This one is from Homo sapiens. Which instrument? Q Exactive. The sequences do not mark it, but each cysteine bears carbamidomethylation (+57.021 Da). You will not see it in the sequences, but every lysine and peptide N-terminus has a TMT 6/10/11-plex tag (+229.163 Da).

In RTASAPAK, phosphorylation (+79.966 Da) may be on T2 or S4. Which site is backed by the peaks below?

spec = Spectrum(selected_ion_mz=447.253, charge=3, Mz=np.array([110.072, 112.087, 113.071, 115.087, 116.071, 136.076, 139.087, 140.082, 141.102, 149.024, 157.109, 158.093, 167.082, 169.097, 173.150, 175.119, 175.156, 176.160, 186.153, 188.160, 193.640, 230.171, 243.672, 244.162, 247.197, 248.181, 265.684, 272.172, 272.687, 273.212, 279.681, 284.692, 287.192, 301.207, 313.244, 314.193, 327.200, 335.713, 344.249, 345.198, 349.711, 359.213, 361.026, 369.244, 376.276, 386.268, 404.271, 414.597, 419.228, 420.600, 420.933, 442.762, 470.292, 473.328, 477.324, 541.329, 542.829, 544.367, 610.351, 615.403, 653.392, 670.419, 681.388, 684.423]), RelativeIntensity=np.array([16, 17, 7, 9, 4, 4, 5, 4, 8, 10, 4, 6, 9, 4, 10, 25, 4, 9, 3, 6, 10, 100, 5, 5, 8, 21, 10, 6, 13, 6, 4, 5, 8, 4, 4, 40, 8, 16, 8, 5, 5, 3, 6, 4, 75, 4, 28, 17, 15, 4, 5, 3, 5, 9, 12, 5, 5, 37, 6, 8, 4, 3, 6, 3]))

The modification is placed on S4, which gives RTAS(+79.97)APAK. S4 fits b2++ at 244.162 and b3++ at 279.681; the alternative, T2, fails to.

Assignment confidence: very high, 99%
Fragment assignments:
m/z 230.171: cleaved tag
m/z 376.276: y1+
m/z 314.193: b4-H3PO4++
m/z 544.367: y3+
m/z 112.087: imm. R-NH3
m/z 414.597: prec-H3PO4+++
m/z 272.687: y3++
m/z 193.640: b1++
m/z 615.403: y4+
m/z 470.292: b2-NH3+
m/z 244.162: b2++
m/z 349.711: b5-H3PO4++
m/z 541.329: b3-NH3+
m/z 386.268: b1+
m/z 279.681: b3++
m/z 684.423: y5-H3PO4+